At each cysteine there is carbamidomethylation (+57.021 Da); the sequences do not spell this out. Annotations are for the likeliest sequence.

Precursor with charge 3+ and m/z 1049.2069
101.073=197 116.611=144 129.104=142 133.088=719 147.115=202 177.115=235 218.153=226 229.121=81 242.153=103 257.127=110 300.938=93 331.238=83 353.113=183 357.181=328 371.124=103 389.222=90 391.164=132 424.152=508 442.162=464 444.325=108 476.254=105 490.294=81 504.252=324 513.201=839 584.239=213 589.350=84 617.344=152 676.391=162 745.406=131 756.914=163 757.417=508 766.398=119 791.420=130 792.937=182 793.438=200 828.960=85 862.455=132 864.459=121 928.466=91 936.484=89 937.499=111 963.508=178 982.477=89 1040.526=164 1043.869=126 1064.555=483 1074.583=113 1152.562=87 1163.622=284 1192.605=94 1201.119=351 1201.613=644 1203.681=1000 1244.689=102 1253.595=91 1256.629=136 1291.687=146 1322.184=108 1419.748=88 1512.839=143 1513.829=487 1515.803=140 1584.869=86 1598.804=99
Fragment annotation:
147.115 y1 +K
676.391 y5
791.420 y6 +D
862.455 y7 +A
963.508 y8 +T
1064.555 y9 +T
1163.622 y10 +V
1291.687 y11 +Q
1419.748 y12 +Q
1201.119 y20 2+
229.121 b2 +ID
357.181 b3 +Q
504.252 b4 +F
617.344 b5 +L
745.406 b6 +Q
1598.804 b13
129.104 y1-H2O
1192.605 y20-NH3 2+
1256.629 y21-NH3 2+
476.254 a4
389.222 internal QFL
391.164 internal DQF
101.073 immonium Q
1201.613 y20 2+ isotope
Likeliest peptide: IDQFLQPHEVDYLQQQVTTADEMLRK
Assignment confidence: very strong
Lower-ranked matches: none close
Mods: none
Formula: C138H217N37O45S
Theoretical neutral mass: 3144.5550 Da
Protein: Glucose-6-phosphate isomerase (pgi, A0A2R8A240)
Protein positions: 11-36
Species: Carnobacterium divergens
Neutral mass: 3144.599 Da

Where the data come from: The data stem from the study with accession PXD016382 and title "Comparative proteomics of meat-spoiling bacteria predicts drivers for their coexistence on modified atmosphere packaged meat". The sample: material: bacterial cells; medium: meat simulation medium; time: exponential growth phase. The peptides result from digestion with trypsin. For these measurements the instrument was Q Exactive HF-X and fragmentation was done by HCD.